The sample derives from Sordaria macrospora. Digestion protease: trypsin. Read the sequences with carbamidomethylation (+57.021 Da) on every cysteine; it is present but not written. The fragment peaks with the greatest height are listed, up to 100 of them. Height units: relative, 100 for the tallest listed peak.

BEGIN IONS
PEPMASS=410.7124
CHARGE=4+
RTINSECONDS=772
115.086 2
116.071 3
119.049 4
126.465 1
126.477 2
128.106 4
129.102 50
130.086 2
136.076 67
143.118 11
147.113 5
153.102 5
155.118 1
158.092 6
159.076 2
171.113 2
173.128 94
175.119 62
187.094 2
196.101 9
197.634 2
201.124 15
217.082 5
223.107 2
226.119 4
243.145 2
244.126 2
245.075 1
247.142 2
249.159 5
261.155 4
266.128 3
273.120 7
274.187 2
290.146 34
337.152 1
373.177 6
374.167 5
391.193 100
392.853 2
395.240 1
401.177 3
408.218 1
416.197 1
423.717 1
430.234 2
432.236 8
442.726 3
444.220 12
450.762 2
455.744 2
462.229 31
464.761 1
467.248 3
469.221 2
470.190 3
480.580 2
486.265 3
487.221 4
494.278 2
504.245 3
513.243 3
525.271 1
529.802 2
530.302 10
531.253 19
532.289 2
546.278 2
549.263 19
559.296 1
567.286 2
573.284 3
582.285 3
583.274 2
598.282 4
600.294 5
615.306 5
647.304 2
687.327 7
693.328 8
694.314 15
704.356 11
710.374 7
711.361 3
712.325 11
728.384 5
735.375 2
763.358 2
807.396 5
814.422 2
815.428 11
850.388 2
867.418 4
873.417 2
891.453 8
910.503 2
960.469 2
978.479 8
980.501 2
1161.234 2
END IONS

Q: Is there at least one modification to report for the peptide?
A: None to report.

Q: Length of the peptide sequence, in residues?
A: 14 residues long.

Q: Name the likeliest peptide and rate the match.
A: SIKDENKLYSATDR
Probability: 99%

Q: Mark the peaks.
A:
y3	391.19
a2	173.13
imm Y	136.08
y1	175.12
y2	290.15
y4	462.23
y5-H2O	531.25
y5	549.26
y6-H2O	694.31
b2	201.12
y4-H2O	444.22
b7	815.43
y6	712.33
y3++	196.10
b6	687.33
y2-NH3	273.12
y3-H2O	373.18
y1-NH3	158.09
y3-NH3	374.17
internal TD	217.08
y7-H2O	807.40
b5	573.28
y12-H2O++	711.36
y5-H2O++	266.13
y3-H2O++	187.09
internal NK	243.15
internal SA	159.08
y4-NH3++	223.11
y11-H2O++	647.30
y12+++	480.58
b8-H2O	910.50
b8++	464.76
b7++	408.22
internal DE	245.08
y9-H2O++	525.27